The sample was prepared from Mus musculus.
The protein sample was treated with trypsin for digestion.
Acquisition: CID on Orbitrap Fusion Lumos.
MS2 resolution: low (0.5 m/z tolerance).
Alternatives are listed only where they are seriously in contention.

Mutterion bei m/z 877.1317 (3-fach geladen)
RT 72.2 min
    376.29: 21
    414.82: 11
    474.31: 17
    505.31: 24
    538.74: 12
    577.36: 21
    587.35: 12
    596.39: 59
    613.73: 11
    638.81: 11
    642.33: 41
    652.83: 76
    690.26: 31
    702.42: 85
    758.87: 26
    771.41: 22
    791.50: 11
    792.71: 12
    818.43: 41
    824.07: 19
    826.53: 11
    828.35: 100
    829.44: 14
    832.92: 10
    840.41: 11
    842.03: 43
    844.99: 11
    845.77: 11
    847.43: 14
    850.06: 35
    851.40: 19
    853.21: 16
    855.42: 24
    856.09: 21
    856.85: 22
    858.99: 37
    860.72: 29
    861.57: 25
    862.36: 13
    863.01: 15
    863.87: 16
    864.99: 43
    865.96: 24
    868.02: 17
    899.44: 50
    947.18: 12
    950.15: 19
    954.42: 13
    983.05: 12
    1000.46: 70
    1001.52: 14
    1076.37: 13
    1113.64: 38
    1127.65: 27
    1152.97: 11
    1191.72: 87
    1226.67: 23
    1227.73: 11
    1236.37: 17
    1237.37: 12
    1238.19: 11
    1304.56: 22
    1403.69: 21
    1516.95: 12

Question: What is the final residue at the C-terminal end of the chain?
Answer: Lysine, i.e. K.

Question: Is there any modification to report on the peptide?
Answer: Yes, specifically a TMT 6/10/11-plex tag on the N-terminus and a TMT 6/10/11-plex tag on K19.

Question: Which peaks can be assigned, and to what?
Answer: 376.29 -> y1 | 505.31 -> y2 | 642.33 -> y3 | 771.41 -> y4 | 828.35 -> y5 | 414.82 -> y5^2+ | 899.44 -> y6 | 1000.46 -> y7 | 1113.64 -> y8 | 1226.67 -> y9 | 613.73 -> y9^2+ | 842.03 -> y13^2+ | 577.36 -> b3 | 690.26 -> b4 | 818.43 -> b5 | 1076.37 -> b7 | 596.39 -> b8^2+ | 1304.56 -> b9 | 652.83 -> b9^2+ | 1403.69 -> b10 | 702.42 -> b10^2+ | 758.87 -> b11^2+ | 1127.65 -> b18^2+ | 832.92 -> y13-H2O^2+ | 829.44 -> y5 13C | 1001.52 -> y7 13C | 1227.73 -> y9 13C

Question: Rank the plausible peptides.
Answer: (tmt)-SMEIQEEDIVLLTAGEHEK(tmt), probability 0.99

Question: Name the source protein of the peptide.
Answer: Aspartate--tRNA ligase, mitochondrial (Dars2, Q8BIP0), residues 428 to 446.

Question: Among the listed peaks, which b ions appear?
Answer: b3, b4, b5, b7, b8, b9, b10, b11 and b18.

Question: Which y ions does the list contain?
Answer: y1, y2, y3, y4, y5, y6, y7, y8, y9 and y13.

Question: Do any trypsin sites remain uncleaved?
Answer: No missed sites.